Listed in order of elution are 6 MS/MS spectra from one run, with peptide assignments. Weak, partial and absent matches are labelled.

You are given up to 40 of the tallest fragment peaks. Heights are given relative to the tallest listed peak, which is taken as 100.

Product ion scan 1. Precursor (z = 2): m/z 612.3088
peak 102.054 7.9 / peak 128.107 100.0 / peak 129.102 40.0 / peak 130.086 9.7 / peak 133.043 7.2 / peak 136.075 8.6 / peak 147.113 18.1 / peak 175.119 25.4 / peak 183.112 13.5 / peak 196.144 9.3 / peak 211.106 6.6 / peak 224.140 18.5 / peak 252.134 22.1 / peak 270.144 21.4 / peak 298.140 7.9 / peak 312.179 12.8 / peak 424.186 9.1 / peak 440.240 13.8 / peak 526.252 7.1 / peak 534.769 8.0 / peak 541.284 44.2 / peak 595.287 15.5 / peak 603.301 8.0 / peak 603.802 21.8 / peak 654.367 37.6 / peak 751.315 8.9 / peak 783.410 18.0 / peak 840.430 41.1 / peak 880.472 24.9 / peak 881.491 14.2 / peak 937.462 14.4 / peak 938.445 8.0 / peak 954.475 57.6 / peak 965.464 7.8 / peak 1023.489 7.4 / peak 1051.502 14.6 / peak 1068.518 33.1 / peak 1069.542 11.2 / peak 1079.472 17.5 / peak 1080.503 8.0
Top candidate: [+42.0106]-LNNGEITQHR
Match confidence: 0.99
Other possibilities: none found
Marked peaks:
ion	m/z
a1	128.107
y8	954.475
y4	541.284
y7	840.430
y5	654.367
y9	1068.518
y1	175.119
b2-H2O	252.134
precursor-NH3++	603.802
b2	270.144
y6	783.410
y3	440.240
y2	312.179
b4-NH3	424.186
precursor-H2O++	603.301
E immonium	102.054
y9-NH3++	526.252

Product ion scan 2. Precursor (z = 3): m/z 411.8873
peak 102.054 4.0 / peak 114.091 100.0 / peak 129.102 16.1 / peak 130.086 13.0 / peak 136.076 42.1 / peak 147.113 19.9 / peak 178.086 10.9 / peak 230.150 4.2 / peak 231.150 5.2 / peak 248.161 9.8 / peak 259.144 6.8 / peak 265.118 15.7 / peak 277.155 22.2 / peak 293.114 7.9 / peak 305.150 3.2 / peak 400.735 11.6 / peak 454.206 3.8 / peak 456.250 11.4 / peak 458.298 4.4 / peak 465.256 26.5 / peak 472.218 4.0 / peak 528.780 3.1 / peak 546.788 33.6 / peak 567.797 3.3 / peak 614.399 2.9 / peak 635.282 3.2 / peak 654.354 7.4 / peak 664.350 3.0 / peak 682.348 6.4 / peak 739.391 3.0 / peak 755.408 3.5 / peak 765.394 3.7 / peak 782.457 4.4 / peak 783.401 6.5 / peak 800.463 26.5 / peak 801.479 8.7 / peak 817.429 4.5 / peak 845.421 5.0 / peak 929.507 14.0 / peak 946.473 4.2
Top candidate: [+42.0106]-VYEGERPLTK
Match confidence: 0.99
Other possibilities: none found
Marked peaks:
ion	m/z
a1	114.091
Y immonium	136.076
y9++	546.788
y8++	465.256
y7	800.463
a2	277.155
y1	147.113
y1-H2O	129.102
YE-CO internal	265.118
y8	929.507
y1-NH3	130.086
y7++	400.735
y8-H2O++	456.250
y2	248.161
YE internal	293.114
y7-H2O	782.457
y4	458.298
y2-H2O	230.150
E immonium	102.054
EGER internal	472.218
b2	305.150
y5	614.399

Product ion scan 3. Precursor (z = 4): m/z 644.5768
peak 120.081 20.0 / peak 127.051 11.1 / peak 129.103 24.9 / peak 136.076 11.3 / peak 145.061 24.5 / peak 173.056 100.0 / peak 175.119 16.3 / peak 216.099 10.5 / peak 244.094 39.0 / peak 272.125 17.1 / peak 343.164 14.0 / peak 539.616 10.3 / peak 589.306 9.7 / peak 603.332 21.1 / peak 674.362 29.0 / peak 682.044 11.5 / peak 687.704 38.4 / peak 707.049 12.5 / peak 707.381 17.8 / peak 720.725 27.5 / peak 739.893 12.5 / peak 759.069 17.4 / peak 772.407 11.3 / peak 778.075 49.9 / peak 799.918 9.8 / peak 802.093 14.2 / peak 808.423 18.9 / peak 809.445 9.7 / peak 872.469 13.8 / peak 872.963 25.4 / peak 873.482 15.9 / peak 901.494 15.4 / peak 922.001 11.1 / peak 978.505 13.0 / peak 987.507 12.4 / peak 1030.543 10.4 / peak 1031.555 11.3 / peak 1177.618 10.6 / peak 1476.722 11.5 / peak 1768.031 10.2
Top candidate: DGAGDVAFVKHSTIFENLANKADR
Match confidence: 0.99
Other possibilities: none found
Marked peaks:
ion	m/z
b2	173.056
y21+++	778.075
b3	244.094
y18+++	687.704
y6	674.362
y19+++	720.725
y15++ 13C	872.963
a2	145.061
y5	603.332
F immonium	120.081
y14++	808.423
y20+++	759.069
GDV internal	272.125
y1	175.119
y8	901.494
AGDV internal	343.164
y15++	872.469
y13++	739.893
y9 13C	1031.555
y16++	922.001
y10	1177.618
a3	216.099
y9	1030.543
y14-NH3++	799.918
y10++	589.306

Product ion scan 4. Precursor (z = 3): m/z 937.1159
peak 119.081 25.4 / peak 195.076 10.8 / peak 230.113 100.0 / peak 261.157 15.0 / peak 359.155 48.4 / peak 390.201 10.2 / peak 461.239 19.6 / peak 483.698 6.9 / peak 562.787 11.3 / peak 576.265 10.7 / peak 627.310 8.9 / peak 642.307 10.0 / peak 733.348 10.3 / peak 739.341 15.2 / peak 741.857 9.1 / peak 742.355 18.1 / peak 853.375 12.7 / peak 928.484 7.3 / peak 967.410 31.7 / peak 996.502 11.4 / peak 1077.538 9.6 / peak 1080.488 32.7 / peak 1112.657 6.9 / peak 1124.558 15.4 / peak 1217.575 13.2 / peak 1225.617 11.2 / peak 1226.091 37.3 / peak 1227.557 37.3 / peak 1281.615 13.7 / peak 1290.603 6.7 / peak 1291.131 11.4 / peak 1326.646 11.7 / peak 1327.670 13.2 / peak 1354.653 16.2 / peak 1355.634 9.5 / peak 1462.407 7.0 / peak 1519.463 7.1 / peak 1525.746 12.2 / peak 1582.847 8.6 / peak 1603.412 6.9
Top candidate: TQEPTQQHFSVAQVFLNNYDAENK with an M+1 precursor
Match confidence: 0.80
Other possibilities: anything else, 0.20
Marked peaks:
ion	m/z
b2	230.113
b3	359.155
y10	1227.557
y9	1080.488
y8	967.410
y4	461.239
b13++ 13C	742.355
b12	1354.653
y2	261.157
y22-NH3++	1281.615
y7	853.375
y13	1525.746
y11	1326.646
y5	576.265
b13-NH3++	733.348
y3	390.201
b11++	642.307
b13++	741.857

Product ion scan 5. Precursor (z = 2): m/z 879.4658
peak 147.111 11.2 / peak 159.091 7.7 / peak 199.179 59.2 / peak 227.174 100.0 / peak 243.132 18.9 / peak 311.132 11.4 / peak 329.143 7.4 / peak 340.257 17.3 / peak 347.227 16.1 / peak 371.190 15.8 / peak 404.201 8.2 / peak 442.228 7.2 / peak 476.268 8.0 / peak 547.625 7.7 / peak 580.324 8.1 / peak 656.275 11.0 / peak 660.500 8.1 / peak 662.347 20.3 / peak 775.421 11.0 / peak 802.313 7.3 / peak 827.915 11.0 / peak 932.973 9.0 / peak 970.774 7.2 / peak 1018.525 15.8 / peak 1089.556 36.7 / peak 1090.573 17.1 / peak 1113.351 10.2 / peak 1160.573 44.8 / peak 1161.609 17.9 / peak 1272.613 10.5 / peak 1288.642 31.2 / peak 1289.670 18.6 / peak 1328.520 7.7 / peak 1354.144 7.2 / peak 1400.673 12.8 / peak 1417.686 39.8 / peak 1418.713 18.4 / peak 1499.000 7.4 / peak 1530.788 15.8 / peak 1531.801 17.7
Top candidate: LLLEQAANEIWESIK with an M+1 precursor
Match confidence: 0.90
Other possibilities: none found
Marked peaks:
ion	m/z
b2	227.174
a2	199.179
y10	1160.573
y12	1417.686
y9	1089.556
y11	1288.642
y5	662.347
LE internal	243.132
y13 13C	1531.801
b3	340.257
y3	347.227
y13	1530.788
LEQ internal	371.190
y8	1018.525
y12-NH3	1400.673
EQA-H2O internal	311.132
y1	147.111
y6	775.421
b5-NH3	580.324
y4	476.268
W immonium	159.091
EQA internal	329.143
LEQA internal	442.228

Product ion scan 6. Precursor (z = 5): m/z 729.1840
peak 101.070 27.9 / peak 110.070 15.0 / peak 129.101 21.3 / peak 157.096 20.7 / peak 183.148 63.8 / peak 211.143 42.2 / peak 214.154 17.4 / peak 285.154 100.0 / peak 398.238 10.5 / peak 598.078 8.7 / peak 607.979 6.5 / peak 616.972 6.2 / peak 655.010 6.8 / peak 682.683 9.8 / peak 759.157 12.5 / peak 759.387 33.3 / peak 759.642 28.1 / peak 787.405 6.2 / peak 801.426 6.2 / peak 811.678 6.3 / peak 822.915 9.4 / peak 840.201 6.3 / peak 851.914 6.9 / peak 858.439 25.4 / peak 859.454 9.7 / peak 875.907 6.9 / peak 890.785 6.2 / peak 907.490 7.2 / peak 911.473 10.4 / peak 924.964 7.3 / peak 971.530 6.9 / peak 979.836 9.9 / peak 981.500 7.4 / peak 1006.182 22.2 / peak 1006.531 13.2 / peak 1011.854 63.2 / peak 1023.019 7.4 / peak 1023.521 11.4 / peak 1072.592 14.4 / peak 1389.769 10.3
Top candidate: GVQIPLPEGINFVHEVVTN[+0.9840]HAGFLTIGADLHFAK
Match confidence: 0.75
Other possibilities: GVQIPLPEGIN[+0.9840]FVHEVVTNHAGFLTIGADLHFAK, 0.10; anything else, 0.15
Marked peaks under the best match:
ion	m/z
b3	285.154
Q immonium	101.070
y8	858.439
a2	129.101
b2	157.096
H immonium	110.070
y10	1072.592
y19++	1006.531
b19++ 13C	1023.521
b4	398.238
y13	1389.769
y27+++	979.836
b19++	1023.019
y9	971.530
y7	801.426

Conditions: The sample was taken from Homo sapiens. The protease here was trypsin. Fragmentation method: HCD.